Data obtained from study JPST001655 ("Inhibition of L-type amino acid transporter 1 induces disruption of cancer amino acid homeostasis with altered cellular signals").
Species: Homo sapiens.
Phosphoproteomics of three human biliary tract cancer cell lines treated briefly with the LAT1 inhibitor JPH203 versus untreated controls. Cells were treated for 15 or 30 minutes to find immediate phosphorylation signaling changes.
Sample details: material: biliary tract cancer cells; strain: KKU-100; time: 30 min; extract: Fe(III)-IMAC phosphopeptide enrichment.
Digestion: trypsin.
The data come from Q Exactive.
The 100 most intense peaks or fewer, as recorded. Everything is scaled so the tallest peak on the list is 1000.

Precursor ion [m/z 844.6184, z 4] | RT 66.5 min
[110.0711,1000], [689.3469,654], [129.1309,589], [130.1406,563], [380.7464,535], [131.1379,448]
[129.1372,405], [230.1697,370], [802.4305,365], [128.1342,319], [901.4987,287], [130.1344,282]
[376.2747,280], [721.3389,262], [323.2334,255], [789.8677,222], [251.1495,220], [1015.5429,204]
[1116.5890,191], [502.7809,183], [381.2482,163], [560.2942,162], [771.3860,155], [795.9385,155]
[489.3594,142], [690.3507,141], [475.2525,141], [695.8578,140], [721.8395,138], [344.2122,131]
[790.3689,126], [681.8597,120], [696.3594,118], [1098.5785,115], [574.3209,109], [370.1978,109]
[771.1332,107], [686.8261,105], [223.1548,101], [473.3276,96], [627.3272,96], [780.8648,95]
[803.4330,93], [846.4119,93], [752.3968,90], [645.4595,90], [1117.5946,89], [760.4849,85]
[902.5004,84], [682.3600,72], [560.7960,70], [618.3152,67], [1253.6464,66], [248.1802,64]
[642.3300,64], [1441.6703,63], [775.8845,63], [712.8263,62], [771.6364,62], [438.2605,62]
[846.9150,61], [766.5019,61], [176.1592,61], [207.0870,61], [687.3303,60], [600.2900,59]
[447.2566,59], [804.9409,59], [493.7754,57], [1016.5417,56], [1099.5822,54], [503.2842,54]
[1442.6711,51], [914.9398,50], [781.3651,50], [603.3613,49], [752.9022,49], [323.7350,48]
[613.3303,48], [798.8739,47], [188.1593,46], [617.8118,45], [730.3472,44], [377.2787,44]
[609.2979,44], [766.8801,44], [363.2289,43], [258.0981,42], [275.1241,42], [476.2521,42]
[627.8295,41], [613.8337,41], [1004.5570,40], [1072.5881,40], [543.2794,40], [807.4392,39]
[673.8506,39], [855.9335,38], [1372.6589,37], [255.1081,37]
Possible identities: {"[TMT6plex]-NMVDLVNTHHLHS[Phospho]S[Phospho]S[Phospho]DDEDDRLK[TMT6plex]": 0.98}
PTMs: a TMT 6/10/11-plex tag on the N-terminus, phosphorylation on S13, phosphorylation on S14, phosphorylation on S15 and a TMT 6/10/11-plex tag on K23; Error: -0.0 ppm; Explained intensity: 75%; Protein match: Serine/threonine-protein phosphatase 6 regulatory subunit 1 (PPP6R1, Q9UPN7); Organism: Homo sapiens; Measured neutral mass: 3374.444 Da; Order not fixed by the main ion series: H12-S15
Fragment matches: 110.0711 immonium H, 128.1342 reporter ion, 129.1309 reporter ion, 129.1372 reporter ion, 130.1344 reporter ion, 130.1406 reporter ion, 131.1379 reporter ion, 223.1548 HL-CO internal, 230.1697 cleaved tag, 251.1495 HL internal, 275.1241 HH internal, 323.2334 y3++, 323.7350 y3++ isotope, 344.2122 b1, 376.2747 y1, 377.2787 y1 isotope, 380.7464 y4++, 381.2482 y4++ isotope, 438.2605 y5++, 447.2566 a2, 475.2525 b2, 476.2521 b2 isotope, 489.3594 y2, 493.7754 y6-H2O++, 502.7809 y6++, 503.2842 y6++ isotope, 560.2942 y7++, 560.7960 y7++ isotope, 574.3209 b3, 609.2979 y8-NH3++, 617.8118 y8++, 618.3152 y8++ isotope, 627.3272 b9++, 627.8295 b9++ isotope, 645.4595 y3, 689.3469 b4, 690.3507 b4 isotope, 695.8578 b10++, 696.3594 b10++ isotope, 752.3968 b11++, 752.9022 b11++ isotope, 760.4849 y4, 802.4305 b5, 803.4330 b5 isotope, 901.4987 b6, 902.5004 b6 isotope, 1004.5570 y6, 1015.5429 b7, 1016.5417 b7 isotope, 1098.5785 b8-H2O, 1099.5822 b8-H2O isotope, 1116.5890 b8, 1117.5946 b8 isotope, 1253.6464 b9